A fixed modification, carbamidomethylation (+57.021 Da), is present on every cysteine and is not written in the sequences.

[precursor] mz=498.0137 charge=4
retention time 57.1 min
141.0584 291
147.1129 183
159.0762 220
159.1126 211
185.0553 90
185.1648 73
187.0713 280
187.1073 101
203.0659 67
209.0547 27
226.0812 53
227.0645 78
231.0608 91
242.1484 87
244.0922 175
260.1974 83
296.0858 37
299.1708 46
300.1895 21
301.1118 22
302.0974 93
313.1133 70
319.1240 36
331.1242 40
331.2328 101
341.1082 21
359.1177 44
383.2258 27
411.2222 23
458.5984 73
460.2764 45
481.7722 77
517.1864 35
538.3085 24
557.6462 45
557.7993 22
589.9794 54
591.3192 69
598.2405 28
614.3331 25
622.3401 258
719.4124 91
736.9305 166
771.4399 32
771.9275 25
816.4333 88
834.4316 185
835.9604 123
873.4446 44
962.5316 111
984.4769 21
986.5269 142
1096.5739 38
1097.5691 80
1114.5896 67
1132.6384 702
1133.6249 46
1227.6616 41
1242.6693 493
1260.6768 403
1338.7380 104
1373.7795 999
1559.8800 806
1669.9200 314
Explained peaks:
ion	m/z
y1	147.1129
y2	260.1974
y3	331.2328
y4	460.2764
y5	591.3192
y6	719.4124
y7	834.4316
y8	962.5316
y8++	481.7722
y9++	538.3085
y10	1132.6384
y12	1373.7795
y12+++	458.5984
y13++	736.9305
y14	1559.8800
b2	187.0713
b3	302.0974
b5	517.1864
y7-H2O	816.4333
y11-NH3++	622.3401
y14-H2O++	771.4399
y14-NH3++	771.9275
y15-H2O	1669.9200
y15-NH3++	835.9604
b6-H2O	598.2405
a2	159.0762
int SV-CO	159.1126
int SV	187.1073
int DD-CO	203.0659
int DD	231.0608
int IQ	242.1484
int DQ	244.0922
int IQG	299.1708
int SVI	300.1895
int DQS-H2O	313.1133
int DQS	331.1242
int DDQ	359.1177
Ranked matches:
  ADDQSVIQGLKDKMEALK: secure
Monoisotopic mass: 1988.0248 Da
Precursor mass error: +0.4 ppm
Intensity explained: 72%
Source protein: 5-oxoprolinase (SMACR_03136, A0A8S8ZXX1)
Location: 566-583
Organism: Sordaria macrospora
Order not fixed by the main ion series: A1-D2, I7-Q8

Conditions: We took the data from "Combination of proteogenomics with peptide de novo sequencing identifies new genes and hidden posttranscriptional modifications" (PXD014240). In terms of species, the sample is from Sordaria macrospora. The sample: strain: R19027 (wild type); genotype: wild type; genome: PRJNA391581; material: mycelium; time: 7 days; medium: BMM liquid medium; method: trypsin digestion, pH 8. The proteins had been digested by trypsin.